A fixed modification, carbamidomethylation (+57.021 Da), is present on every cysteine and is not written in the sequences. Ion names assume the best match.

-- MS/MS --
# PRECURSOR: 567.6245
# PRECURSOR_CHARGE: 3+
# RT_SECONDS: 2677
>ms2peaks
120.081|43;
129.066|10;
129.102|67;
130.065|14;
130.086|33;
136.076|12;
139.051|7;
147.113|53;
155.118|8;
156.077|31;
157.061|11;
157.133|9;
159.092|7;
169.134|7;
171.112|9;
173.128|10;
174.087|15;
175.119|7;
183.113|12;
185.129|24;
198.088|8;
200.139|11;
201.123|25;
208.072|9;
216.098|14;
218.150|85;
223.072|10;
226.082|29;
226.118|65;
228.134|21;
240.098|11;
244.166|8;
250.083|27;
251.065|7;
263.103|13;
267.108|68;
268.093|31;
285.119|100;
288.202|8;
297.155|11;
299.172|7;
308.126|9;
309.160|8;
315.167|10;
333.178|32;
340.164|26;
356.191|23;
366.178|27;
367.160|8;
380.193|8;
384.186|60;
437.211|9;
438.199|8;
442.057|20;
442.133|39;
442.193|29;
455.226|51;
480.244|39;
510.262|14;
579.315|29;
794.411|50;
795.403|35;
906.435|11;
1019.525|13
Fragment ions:
ion	m/z
F immonium	120.081
a1	129.066
y1-H2O	129.102
y1-NH3	130.086
y1	147.113
b1	157.061
internal AL-CO	157.133
internal VA	171.112
internal AL	185.129
internal NT-H2O	198.088
y2-H2O	200.139
y2-NH3	201.123
internal NT	216.098
y2	218.150
internal PQ	226.118
internal QV	228.134
internal FD	263.103
b2-H2O	267.108
b2-NH3	268.093
b2	285.119
internal QVA	299.172
y3-H2O	315.167
y3	333.178
internal NPQ	340.164
a3	356.191
b3-H2O	366.178
b3-NH3	367.160
b3	384.186
b4-H2O	437.211
b4-NH3	438.199
b4	455.226
y4	480.244
y9++	510.262
y5	579.315
y7	794.411
y9	1019.525
First choice: [+42.0106]-NQVALNPQNTVFDAK [0.75]
Measured neutral mass: 1699.852 Da

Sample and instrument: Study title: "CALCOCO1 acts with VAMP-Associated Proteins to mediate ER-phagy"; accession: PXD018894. The sample is from Homo sapiens. The sample: strain: Flp-In T-REx HEK293; material: cell lysate; genotype: stable expression of EGFP-CALCOCO1; treatment: bait: EGFP-CALCOCO1; extract: GFP immunoprecipitate. The enzyme used for digestion was trypsin. Fragmentation was carried out by HCD, with Q Exactive as the instrument.